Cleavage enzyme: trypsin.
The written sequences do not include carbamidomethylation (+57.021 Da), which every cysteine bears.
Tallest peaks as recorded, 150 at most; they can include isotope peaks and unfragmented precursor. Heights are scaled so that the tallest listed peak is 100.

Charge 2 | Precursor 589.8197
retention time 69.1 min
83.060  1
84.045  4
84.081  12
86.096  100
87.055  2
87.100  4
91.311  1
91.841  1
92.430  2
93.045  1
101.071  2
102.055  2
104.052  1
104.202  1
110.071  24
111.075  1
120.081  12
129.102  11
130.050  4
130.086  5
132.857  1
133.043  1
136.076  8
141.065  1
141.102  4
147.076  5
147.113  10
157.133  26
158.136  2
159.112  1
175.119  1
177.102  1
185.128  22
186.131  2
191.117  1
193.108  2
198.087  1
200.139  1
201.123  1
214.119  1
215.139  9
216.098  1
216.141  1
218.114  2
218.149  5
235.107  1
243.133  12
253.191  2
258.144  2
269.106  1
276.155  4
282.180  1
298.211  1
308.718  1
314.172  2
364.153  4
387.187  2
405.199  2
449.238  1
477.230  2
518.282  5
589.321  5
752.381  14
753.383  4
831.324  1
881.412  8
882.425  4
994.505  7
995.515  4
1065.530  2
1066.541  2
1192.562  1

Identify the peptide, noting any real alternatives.
LALEYALEEK, 99%

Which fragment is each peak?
[(84.045, "imm E-H2O"), (84.081, "imm K-NH3"), (86.096, "imm L/I"), (87.100, "imm L/I isotope"), (102.055, "imm E"), (129.102, "y1-H2O"), (130.086, "y1-NH3"), (136.076, "imm Y"), (147.113, "y1"), (157.133, "a2"), (158.136, "a2 isotope"), (185.128, "b2"), (186.131, "b2 isotope"), (215.139, "internal-LE-CO"), (216.141, "internal-LE-CO isotope"), (235.107, "internal-YA"), (243.133, "internal-LE"), (258.144, "y2-H2O"), (276.155, "y2"), (298.211, "b3"), (314.172, "internal-ALE"), (387.187, "y3-H2O"), (405.199, "y3"), (477.230, "internal-ALEY"), (518.282, "y4"), (752.381, "y6"), (753.383, "y6 isotope"), (881.412, "y7"), (994.505, "y8"), (995.515, "y8 isotope"), (1065.530, "y9"), (1066.541, "y9 isotope")]